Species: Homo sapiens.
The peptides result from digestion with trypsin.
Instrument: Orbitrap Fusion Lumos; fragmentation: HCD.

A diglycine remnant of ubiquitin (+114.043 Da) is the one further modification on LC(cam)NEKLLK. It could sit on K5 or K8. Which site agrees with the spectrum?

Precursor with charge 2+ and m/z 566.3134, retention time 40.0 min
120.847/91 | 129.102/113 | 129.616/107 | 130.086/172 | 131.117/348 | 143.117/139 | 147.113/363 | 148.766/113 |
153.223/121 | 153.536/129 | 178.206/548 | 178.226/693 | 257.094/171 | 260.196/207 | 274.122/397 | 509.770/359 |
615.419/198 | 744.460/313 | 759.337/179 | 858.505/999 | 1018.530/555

Supporting ion data: y1 at 147.113, y2 at 260.196 and b5 at 759.337. Fit: K5, not K8. With the modification at K5, the peptide reads LC(cam)NEK(gg)LLK.

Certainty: secure, 99%
Peak labels: {"y6": 858.505, "y7": 1018.530, "b2": 274.122, "y1": 147.113, "y7²⁺": 509.770, "y5": 744.460, "y2": 260.196, "y4": 615.419, "b5": 759.337, "y1-NH3": 130.086, "y1-H2O": 129.102}